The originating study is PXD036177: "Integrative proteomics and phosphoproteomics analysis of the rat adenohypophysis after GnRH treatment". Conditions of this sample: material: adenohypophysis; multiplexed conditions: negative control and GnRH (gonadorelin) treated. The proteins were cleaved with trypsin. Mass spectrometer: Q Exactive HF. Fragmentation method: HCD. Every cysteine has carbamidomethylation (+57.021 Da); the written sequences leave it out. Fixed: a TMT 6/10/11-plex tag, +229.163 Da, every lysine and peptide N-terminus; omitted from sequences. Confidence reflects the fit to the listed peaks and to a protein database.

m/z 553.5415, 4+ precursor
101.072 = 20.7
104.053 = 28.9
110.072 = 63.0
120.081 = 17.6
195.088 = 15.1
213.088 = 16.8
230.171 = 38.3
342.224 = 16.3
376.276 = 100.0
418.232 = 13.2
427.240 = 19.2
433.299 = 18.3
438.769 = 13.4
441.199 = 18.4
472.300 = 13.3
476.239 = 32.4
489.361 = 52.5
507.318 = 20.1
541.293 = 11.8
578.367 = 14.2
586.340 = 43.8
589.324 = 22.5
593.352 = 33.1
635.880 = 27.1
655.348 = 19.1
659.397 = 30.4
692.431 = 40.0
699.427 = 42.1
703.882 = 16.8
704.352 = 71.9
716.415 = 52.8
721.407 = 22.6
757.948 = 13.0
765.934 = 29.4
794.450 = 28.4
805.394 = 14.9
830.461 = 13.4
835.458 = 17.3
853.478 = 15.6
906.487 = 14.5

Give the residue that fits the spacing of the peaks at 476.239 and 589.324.
The step is 113.085; leucine or isoleucine (L/I) has residue mass 113.084 and matches it.

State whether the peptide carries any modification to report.
None to report.

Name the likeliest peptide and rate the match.
MDIDTPDIDIHGPEGK, 99%

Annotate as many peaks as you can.
mz,ion
376.276,y1
704.352,b4
110.072,Imm-H
716.415,y5
230.171,cleaved tag
476.239,b2
659.397,y4
104.053,Imm-M
589.324,b3
427.240,y6++
655.348,y10++
441.199,internal PDID
433.299,y2
835.458,y6-H2O
703.882,y11++
213.088,internal PD
853.478,y6
195.088,internal HG
805.394,b5
418.232,y6-H2O++
541.293,y8++

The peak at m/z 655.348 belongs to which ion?
The peak at m/z 655.348 is y10++: the last 10 residues (DIDIHGPEGK), charge 2+.